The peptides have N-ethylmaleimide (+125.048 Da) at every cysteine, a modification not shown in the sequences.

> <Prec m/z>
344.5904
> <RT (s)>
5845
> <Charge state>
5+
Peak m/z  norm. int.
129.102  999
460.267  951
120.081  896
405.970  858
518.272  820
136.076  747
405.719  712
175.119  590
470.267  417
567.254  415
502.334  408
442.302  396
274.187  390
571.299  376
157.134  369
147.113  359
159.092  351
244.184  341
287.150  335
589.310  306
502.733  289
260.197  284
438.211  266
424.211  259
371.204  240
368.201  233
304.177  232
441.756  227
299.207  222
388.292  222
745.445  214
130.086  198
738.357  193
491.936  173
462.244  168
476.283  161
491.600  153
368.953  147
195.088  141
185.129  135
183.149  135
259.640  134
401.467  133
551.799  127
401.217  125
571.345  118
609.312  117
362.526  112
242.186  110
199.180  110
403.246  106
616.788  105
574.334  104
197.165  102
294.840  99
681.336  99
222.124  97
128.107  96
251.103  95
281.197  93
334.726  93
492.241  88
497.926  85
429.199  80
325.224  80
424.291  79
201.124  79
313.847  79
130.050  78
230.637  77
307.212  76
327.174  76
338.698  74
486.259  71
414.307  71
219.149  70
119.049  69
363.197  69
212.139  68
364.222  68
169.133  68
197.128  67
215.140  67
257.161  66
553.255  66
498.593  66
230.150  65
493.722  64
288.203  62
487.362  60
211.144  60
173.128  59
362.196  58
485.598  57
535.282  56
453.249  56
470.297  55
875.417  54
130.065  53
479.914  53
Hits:
* VFRVDYGHEEVKLK | 99%
PTMs: none; Formula: C79H123N21O22; Calculated monoisotopic mass: 1717.9152 Da; Precursor error: +0.3 ppm; Matched intensity: 38%; Bond coverage: 11 of 13; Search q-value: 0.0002; Observed mass: 1717.916 Da
Ion assignments: {"immonium F": 120.081, "y1-H2O": 129.102, "y1-NH3": 130.086, "immonium Y": 136.076, "y1": 147.113, "a2": 219.149, "y2-H2O": 242.186, "y4 2+": 244.184, "y2": 260.197, "y7 3+": 294.840, "y8 3+": 313.847, "y6-H2O 2+": 364.222, "y9 3+": 368.201, "int RVD": 371.204, "y3": 388.292, "b3": 403.246, "y7 2+": 441.756, "y8 2+": 470.267, "int EVKL": 470.297, "int EEVK": 486.259, "y4": 487.362, "y12 3+": 491.600, "y12 3+ M+1": 491.936, "int FRVD": 518.272, "y9 2+": 551.799, "y10 2+": 609.312, "b10 2+": 616.788, "y6": 745.445}

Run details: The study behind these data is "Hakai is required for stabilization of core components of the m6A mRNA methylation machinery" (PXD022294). The sample was obtained from Drosophila melanogaster. Sample details: strain: S2R+; material: cells; genotype: control knockdown (lacZ dsRNA). Digestion was done with trypsin. Fragmentation was carried out by HCD, with Q Exactive Plus as the instrument.